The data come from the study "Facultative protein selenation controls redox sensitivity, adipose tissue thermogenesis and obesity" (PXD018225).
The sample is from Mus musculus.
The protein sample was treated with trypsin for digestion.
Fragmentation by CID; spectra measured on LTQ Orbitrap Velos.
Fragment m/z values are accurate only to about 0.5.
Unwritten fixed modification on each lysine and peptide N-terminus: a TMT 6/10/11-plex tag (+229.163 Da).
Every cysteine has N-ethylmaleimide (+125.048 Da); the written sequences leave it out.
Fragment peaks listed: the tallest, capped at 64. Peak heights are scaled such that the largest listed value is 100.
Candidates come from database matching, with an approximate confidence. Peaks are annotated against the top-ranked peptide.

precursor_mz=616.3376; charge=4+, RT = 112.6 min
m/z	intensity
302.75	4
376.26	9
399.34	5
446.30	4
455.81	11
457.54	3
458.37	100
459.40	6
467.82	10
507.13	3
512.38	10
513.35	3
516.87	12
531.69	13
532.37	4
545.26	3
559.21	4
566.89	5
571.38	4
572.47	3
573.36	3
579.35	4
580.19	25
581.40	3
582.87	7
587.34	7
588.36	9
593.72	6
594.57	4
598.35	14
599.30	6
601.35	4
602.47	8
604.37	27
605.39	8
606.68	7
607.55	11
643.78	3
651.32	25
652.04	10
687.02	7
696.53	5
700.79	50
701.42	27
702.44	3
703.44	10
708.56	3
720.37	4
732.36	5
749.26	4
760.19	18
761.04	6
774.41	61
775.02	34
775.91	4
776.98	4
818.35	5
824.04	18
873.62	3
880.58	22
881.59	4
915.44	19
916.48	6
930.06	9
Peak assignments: 376.26 [y1]; 455.81 [b6++]; 458.37 [y5++]; 512.38 [b7++]; 531.69 [y6++]; 604.37 [y2]; 605.39 [y2 13C]; 651.32 [b9++]; 700.79 [b10++]; 703.44 [y3]; 720.37 [y9++]; 774.41 [b11++]; 818.35 [y4]; 880.58 [b13++]; 915.44 [y5]; 916.48 [y5 13C]
Interpretation: HGYPLILYDVFPDVCK (prob. 0.99)
Mods: only the fixed ones
Theoretical neutral mass: 2461.3121 Da
Error: +3.7 ppm
Backbone bonds with an ion: 9 of 15
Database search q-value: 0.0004
Protein match: 3-hydroxyisobutyrate dehydrogenase, mitochondrial (Hibadh, Q99L13)
Location: 60-75
Taxon: Mus musculus